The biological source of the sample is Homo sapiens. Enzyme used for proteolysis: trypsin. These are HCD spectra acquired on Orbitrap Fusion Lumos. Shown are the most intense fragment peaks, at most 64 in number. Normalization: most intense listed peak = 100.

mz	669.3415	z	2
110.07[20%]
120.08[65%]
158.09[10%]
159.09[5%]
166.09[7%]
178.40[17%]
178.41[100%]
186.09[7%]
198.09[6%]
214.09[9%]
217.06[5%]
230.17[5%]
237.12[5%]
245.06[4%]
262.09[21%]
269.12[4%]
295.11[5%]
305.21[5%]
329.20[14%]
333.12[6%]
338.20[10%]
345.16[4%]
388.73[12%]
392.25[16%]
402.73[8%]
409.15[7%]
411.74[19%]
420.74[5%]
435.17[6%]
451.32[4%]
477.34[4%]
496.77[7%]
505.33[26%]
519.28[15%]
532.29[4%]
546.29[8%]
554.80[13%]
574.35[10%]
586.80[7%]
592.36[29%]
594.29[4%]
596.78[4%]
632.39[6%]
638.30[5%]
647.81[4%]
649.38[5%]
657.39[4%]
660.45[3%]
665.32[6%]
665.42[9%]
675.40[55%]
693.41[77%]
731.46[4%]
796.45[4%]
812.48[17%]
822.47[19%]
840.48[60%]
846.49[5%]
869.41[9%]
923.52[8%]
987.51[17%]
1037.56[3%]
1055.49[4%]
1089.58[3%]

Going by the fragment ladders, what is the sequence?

Precursor m/z 669.3415 at 2+ works out to 1336.668 Da neutral mass.

b ions, from the N-terminus, starting at a proton (1.007):
b1 392.25: +391.24 = S with the terminal +304.21
b2 505.33: +113.08 = L/I
b3 592.36: +87.03 = S
b4 693.41: +101.05 = T
b5 840.48: +147.07 = F
b6 987.51: +147.03 = M(+15.99)
(MH+ - H2O) less the final b ion: 332.16 = a gap, not read here

These singly charged ions give only part of the sequence: (tmtpro)-SLSTFM(ox)[gap 332.16]. Any L could be I.

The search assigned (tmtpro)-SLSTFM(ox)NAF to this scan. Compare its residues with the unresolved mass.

NAF accounts for the 332.16 gap (calc. 332.148).
Calculated mass 1336.666 Da; observed 1336.668 Da.

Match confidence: firm
Peak identities: imm(F) at 120.08, internal NA-CO at 158.09, y1 at 166.09, internal NA at 186.09, y2 at 237.12, internal M(ox)N at 262.09, internal FM(ox) at 295.11, cleaved tag at 305.21, internal M(ox)NA at 333.12, b1 at 392.25, internal FM(ox)N at 409.15, a2 at 477.34, b2 at 505.33, b3-H2O at 574.35, b3 at 592.36, a4 at 665.42, b4-H2O at 675.40, b4 at 693.41, a5 at 812.48, b5-H2O at 822.47, b5 at 840.48, b6-CH4SO at 923.52, b6 at 987.51, b7-CH4SO at 1037.56